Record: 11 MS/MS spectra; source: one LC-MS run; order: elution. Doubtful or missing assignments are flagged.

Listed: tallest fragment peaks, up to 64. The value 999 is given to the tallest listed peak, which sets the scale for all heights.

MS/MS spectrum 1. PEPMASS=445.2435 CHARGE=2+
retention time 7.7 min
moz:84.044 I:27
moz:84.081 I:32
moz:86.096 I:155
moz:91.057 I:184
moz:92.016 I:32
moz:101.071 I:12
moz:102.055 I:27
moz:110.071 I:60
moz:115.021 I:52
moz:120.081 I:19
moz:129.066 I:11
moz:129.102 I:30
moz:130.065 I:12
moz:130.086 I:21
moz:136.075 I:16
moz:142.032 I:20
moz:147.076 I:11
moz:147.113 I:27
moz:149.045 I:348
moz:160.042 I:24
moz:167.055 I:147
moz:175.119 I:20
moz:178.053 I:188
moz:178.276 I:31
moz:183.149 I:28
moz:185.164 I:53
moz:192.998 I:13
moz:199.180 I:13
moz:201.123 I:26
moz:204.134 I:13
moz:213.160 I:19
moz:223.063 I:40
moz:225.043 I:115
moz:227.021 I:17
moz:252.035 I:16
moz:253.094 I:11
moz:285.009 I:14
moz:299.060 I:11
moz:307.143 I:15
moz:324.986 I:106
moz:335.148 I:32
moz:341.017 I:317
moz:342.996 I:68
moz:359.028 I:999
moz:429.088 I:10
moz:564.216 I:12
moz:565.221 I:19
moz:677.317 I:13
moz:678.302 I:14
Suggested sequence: unidentified

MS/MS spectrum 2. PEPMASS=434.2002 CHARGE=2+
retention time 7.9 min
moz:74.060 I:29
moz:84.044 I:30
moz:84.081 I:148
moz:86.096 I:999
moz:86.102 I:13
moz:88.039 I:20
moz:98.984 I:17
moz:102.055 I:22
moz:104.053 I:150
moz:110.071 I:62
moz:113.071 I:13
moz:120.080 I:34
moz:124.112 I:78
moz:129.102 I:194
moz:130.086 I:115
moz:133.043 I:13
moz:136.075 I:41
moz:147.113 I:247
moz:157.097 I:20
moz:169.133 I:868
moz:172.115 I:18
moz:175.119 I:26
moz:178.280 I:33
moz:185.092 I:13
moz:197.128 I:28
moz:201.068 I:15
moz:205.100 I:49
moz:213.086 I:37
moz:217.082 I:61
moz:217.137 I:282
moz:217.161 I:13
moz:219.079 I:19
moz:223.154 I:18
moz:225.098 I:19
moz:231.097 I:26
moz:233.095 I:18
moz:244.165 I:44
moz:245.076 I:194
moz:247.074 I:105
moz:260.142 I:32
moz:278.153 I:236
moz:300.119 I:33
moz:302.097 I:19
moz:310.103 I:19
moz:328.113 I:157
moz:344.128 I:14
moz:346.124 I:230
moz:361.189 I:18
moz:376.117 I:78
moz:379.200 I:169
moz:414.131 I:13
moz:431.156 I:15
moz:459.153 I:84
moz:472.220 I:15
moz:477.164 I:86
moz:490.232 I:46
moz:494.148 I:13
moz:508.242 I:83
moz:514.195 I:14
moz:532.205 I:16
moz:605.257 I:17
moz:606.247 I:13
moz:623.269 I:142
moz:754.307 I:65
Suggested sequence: LMDETMK (99%)
Calculated monoisotopic mass: 866.3878 Da | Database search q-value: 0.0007 | Species: Homo sapiens
Peaks accounted for: 147.11 [y1], 278.15 [y2], 379.20 [y3], 508.24 [y4], 623.27 [y5], 754.31 [y6], 129.10 [y1-H2O], 130.09 [y1-NH3], 260.14 [y2-H2O], 361.19 [y3-H2O], 490.23 [y4-H2O], 605.26 [y5-H2O], 606.25 [y5-NH3], 217.14 [a2], 205.10 [internal-TM-CO], 213.09 [internal-ET-H2O], 217.08 [internal-DE-CO], 219.08 [internal-MD-CO], 231.10 [internal-ET], 233.10 [internal-TM], 245.08 [internal-DE], 247.07 [internal-MD], 328.11 [internal-DET-H2O], 346.12 [internal-DET], 376.12 [internal-MDE], 477.16 [internal-MDET], 74.06 [imm(T)], 84.04 [imm(E-H2O)], 84.08 [imm(K-NH3)], 86.10 [imm(L/I)], 88.04 [imm(D)], 102.06 [imm(E)], 104.05 [imm(M)]

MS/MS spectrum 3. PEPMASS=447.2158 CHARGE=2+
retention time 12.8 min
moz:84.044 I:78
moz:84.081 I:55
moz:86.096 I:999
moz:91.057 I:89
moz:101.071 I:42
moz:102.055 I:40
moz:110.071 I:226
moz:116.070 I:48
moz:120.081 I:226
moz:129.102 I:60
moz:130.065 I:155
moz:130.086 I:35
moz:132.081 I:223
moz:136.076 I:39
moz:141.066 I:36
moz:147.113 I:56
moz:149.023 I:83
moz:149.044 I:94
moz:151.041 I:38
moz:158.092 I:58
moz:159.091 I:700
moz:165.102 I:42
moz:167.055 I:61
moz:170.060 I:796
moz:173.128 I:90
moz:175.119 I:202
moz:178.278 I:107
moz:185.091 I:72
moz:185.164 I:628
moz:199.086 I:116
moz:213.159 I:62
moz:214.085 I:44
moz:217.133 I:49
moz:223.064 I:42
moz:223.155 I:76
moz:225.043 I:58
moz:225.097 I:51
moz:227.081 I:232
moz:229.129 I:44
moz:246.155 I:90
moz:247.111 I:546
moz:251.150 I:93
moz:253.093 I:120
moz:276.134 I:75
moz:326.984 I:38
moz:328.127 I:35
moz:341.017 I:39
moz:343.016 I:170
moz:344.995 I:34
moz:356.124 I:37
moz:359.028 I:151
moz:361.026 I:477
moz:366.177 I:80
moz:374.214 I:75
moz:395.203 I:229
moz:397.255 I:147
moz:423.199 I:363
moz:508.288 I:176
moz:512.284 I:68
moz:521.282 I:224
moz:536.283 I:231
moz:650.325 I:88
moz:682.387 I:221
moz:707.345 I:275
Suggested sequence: WGEFQAR (98%)
Calculated monoisotopic mass: 892.4192 Da | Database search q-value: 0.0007 | Species: Homo sapiens
Peaks accounted for: 175.12 [y1], 246.16 [y2], 374.21 [y3], 521.28 [y4], 650.33 [y5], 707.35 [y6], 158.09 [y1-NH3], 229.13 [y2-NH3], 84.04 [imm(E-H2O)], 101.07 [imm(Q)], 102.06 [imm(E)], 120.08 [imm(F)], 159.09 [imm(W)]

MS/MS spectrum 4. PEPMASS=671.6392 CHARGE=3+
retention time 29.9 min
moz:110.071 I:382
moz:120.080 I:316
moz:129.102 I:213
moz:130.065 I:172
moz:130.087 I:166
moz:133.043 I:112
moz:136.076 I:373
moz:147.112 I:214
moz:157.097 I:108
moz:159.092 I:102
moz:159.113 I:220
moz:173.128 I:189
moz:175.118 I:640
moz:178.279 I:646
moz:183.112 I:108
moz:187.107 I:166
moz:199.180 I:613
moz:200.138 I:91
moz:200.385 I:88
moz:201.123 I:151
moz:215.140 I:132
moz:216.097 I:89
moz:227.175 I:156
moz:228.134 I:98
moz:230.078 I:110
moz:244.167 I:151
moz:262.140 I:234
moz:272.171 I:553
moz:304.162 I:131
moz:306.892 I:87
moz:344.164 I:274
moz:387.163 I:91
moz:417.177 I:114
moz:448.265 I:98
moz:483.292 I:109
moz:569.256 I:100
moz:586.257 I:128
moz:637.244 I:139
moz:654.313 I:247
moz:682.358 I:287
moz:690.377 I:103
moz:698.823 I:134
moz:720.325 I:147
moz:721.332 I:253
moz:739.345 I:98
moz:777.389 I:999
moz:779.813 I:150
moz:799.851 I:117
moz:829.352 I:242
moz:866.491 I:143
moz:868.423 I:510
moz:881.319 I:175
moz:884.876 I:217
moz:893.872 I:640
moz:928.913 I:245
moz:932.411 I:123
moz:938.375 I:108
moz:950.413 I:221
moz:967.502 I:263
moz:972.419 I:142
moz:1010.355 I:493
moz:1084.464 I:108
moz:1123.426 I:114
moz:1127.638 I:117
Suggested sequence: IIEVEEEQEDPYLNDR with a sodium ion in place of a proton (+21.982 Da) (unlocalised) (40%) or another sequence or form (60%)
Peaks accounted for: 175.12 [y1], 777.39 [y6], 586.26 [y9^2+], 779.81 [y12^2+], 829.35 [y13^2+], 893.87 [y14^2+], 950.41 [y15^2+], 227.18 [b2], 387.16 [y3-NH3], 884.88 [y14-H2O^2+], 199.18 [a2], 136.08 [imm(Y)]

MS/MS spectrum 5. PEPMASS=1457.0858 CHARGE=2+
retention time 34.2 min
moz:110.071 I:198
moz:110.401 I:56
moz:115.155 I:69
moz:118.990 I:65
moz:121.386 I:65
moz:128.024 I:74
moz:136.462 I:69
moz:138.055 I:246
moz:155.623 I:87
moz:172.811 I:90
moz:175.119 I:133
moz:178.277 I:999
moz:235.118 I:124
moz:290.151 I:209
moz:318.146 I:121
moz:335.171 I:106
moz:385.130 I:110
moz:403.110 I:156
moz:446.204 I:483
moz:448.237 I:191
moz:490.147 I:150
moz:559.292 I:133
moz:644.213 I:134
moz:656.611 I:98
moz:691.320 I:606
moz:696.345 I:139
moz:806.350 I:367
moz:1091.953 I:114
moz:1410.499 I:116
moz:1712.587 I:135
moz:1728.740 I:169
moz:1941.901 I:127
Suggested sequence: C(pyrocam)VC(cam)SPGYQLHPSQAYC(cam)TDDNEC(cam)LR (40%) or another sequence or form (60%)
Peaks accounted for: 175.12 [y1], 448.24 [y3], 691.32 [y5], 806.35 [y6], 403.11 [b3], 490.15 [b4], 644.21 [b6], 318.15 [internal-PGY], 446.20 [internal-PGYQ], 559.29 [internal-PGYQL], 696.35 [internal-PGYQLH], 110.07 [imm(H)]

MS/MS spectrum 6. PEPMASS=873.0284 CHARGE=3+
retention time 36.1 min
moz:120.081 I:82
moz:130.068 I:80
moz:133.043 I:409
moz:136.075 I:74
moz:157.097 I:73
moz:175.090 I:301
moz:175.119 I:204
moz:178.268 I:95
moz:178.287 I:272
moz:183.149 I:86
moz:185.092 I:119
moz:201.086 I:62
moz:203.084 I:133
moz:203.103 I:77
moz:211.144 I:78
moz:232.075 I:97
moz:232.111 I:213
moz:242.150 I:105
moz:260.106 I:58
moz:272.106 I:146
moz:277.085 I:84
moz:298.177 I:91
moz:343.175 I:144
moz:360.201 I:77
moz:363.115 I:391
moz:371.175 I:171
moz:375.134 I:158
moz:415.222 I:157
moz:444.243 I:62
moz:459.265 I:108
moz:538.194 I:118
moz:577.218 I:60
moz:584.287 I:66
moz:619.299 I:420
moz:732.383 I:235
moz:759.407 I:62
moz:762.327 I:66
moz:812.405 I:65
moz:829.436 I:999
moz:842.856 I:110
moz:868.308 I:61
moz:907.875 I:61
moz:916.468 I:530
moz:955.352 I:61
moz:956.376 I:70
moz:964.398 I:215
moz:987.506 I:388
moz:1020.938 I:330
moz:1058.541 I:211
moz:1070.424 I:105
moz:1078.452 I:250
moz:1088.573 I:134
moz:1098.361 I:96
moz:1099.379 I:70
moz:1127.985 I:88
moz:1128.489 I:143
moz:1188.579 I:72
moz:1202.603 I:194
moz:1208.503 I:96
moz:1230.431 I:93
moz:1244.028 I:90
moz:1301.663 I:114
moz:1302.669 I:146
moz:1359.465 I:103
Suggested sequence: MAC(cam)VDINEC(cam)DEAEAASPLC(cam)VNAR and a sodium ion in place of a proton (+21.982 Da), position not fixed by the fragments (90%)
Species: Homo sapiens
Peaks accounted for: 175.12 [y1], 360.20 [y3], 459.27 [y4], 619.30 [y5], 732.38 [y6], 829.44 [y7], 415.22 [y7^2+], 916.47 [y8], 987.51 [y9], 1058.54 [y10], 842.86 [y15^2+], 964.40 [y17^2+], 1020.94 [y18^2+], 1078.45 [y19^2+], 1127.99 [y20^2+], 203.08 [b2], 363.12 [b3], 577.22 [b5], 1230.43 [b10], 1359.47 [b11], 343.18 [y3-NH3], 812.41 [y7-NH3], 175.09 [a2], 157.10 [internal-SP-CO], 183.15 [internal-PL-CO], 185.09 [internal-SP], 201.09 [internal-EA], 211.14 [internal-PL], 232.08 [internal-AC(cam)], 232.11 [internal-C(cam)V-CO], 260.11 [internal-C(cam)V], 298.18 [internal-SPL], 371.18 [internal-PLC(cam)], 375.13 [internal-C(cam)VD], 584.29 [internal-PLC(cam)VN], 133.04 [imm(C(cam))], 1128.49 [y20^2+ isotope]

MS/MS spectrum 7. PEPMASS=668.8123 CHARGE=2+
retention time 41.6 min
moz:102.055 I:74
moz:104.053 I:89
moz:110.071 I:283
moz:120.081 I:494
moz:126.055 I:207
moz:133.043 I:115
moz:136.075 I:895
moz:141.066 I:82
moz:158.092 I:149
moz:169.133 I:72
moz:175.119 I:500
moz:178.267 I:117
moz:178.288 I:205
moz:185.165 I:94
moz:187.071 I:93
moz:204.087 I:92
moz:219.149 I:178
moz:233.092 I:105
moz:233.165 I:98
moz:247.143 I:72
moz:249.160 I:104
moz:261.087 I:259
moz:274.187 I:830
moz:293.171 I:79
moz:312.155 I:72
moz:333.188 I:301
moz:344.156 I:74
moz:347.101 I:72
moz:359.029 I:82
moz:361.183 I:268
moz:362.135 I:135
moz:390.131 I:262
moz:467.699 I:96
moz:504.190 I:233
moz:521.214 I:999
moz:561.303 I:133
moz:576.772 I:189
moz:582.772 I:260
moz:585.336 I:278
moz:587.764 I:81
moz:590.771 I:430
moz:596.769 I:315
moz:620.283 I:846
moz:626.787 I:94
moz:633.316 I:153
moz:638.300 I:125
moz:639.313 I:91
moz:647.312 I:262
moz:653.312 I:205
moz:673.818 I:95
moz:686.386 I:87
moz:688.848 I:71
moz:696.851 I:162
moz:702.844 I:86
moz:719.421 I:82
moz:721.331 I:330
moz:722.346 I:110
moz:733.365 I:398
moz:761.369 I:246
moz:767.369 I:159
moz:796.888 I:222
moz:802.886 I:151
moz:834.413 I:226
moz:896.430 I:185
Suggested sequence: D(-h2o)YELLC(cam)LDGTR (85%) or another sequence or form (15%)
Calculated monoisotopic mass: 1335.6129 Da | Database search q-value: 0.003 | Species: Homo sapiens
Peaks accounted for: 175.12 [y1], 333.19 [y3], 561.30 [y5], 721.33 [y6], 834.41 [y7], 261.09 [b2], 390.13 [b3], 158.09 [y1-NH3], 233.09 [a2], 362.14 [a3], 102.06 [imm(E)], 133.04 [imm(C(cam))], 136.08 [imm(Y)]

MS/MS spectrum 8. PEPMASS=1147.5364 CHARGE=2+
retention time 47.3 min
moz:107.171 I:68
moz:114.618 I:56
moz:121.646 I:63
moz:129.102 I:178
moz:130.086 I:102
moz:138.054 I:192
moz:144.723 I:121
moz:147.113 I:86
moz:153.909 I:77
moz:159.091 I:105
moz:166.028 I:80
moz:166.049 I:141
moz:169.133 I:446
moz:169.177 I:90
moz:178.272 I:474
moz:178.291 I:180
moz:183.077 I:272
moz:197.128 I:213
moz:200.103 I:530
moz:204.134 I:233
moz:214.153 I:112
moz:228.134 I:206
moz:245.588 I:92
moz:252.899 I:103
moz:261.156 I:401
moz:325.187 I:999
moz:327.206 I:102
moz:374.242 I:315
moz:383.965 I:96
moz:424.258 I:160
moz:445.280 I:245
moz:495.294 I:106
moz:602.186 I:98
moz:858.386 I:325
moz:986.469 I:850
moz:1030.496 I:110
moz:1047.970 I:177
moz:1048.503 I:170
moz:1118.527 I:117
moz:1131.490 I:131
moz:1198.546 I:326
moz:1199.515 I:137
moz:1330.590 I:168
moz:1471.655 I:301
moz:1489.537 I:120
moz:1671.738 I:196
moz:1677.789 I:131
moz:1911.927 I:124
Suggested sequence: AQPVQVAEGSEPDGFWEALGGK + a sodium ion in place of a proton (+21.982 Da) (site open) (40%) or another sequence or form (60%)
Peaks accounted for: 147.11 [y1], 204.13 [y2], 261.16 [y3], 374.24 [y4], 445.28 [y5], 986.47 [y9], 1198.55 [y11], 1471.66 [y14], 1671.74 [y16], 1047.97 [y20^2+], 200.10 [b2], 129.10 [y1-H2O], 130.09 [y1-NH3], 183.08 [b2-NH3], 169.13 [internal-PV-CO], 197.13 [internal-PV], 228.13 [internal-VQ], 325.19 [internal-QPV], 424.26 [internal-PVQV], 495.29 [internal-PVQVA], 159.09 [imm(W)]

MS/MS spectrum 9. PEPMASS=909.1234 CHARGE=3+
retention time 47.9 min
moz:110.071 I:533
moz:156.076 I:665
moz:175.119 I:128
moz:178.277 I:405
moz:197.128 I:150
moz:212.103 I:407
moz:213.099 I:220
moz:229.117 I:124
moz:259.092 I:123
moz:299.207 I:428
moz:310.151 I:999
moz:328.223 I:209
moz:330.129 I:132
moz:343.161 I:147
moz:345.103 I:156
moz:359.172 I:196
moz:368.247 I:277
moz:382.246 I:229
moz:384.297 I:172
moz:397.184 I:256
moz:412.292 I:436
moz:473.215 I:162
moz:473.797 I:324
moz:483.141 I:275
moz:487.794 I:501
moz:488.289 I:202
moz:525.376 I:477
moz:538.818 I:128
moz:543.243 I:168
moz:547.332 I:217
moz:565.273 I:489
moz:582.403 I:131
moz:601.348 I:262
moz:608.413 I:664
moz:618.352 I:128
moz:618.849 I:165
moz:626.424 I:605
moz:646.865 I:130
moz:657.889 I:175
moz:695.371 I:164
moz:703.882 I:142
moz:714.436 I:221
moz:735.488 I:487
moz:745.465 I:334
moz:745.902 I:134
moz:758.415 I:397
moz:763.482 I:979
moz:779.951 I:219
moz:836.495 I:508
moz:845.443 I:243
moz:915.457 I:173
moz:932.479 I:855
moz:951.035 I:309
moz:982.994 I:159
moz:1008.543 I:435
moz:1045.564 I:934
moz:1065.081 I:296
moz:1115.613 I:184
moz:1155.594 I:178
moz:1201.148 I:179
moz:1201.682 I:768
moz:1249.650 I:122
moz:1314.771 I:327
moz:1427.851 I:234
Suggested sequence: GGVEEALVENSVETRPPPWLPASPGH (90%)
Calculated monoisotopic mass: 2724.3507 Da | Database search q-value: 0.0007 | Species: Homo sapiens
Peaks accounted for: 156.08 [y1], 213.10 [y2], 310.15 [y3], 397.18 [y4], 565.27 [y6], 1155.59 [y11], 343.16 [b4], 543.24 [b6], 110.07 [imm(H)]

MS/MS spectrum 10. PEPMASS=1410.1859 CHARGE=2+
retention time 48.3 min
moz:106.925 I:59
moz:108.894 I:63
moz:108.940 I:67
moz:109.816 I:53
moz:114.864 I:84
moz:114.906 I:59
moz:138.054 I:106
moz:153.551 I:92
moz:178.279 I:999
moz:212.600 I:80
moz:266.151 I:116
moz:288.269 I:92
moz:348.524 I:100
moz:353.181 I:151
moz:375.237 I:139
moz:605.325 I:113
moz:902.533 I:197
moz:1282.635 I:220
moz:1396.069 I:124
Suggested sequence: PASPPAPSGSQQGPEEEAAEALLTETVR (60%) or another sequence or form (40%)
Peaks accounted for: 375.24 [y3], 605.33 [y5], 902.53 [y8], 1282.64 [y25^2+], 353.18 [b4], 266.15 [internal-PPA]

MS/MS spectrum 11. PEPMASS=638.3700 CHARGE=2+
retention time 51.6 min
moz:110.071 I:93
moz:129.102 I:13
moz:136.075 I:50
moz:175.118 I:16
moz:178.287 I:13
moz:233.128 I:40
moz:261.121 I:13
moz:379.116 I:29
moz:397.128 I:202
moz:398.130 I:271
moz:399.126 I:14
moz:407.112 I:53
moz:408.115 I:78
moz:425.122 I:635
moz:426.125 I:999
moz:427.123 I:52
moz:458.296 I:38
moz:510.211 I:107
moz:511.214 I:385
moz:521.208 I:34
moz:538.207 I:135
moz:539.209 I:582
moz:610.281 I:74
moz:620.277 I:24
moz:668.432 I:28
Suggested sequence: PYSFLPLPTIK (50%) or another sequence or form (50%)
Peaks accounted for: 458.30 [y4], 668.43 [y6], 261.12 [b2], 129.10 [y1-H2O], 233.13 [a2], 136.08 [imm(Y)]

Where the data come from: Sample species: Homo sapiens. Conditions of this sample: material: conditioned medium; strain: follower subpopulation. Digestion was done with trypsin. The fragmentation method was HCD, and the measurements were made on Thermo Orbitrap Fusion Lumos Tribrid.